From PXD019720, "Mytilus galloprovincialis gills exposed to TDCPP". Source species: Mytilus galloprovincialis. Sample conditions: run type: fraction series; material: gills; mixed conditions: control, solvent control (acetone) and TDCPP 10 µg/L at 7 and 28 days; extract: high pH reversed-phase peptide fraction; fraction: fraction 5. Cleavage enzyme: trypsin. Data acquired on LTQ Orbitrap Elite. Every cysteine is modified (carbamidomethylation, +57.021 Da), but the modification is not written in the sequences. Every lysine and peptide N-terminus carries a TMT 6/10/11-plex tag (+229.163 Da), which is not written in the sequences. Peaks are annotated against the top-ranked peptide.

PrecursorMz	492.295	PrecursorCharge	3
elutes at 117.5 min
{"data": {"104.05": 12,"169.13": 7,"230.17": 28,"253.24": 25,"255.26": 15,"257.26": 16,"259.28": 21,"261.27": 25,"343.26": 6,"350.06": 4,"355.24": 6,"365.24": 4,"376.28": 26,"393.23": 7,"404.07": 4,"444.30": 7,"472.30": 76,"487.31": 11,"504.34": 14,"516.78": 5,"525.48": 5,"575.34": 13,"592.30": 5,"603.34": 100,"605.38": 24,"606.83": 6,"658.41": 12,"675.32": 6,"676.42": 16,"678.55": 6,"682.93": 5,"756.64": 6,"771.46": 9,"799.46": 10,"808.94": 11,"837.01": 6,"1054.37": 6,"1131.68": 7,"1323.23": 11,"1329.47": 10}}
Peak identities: 104.05 immonium M; 230.17 tag ion; 343.26 b1+; 376.28 y1+; 444.30 a2+; 472.30 b2+; 487.31 y2-NH3+; 504.34 y2+; 575.34 a3+; 603.34 b3+; 605.38 y3+; 658.41 y4-H2O+; 676.42 y4+; 771.46 a5+; 799.46 b5+
Peptide: LEMPVATQK, probability 99%
Mods: only the fixed ones
Elemental formula: C60[13C]8H117N13[15N]2O18S
Explained intensity: 61%
Backbone bonds with an ion: 7 of 8
Organism: Mytilus galloprovincialis
Stretches of unproven order: P4-V5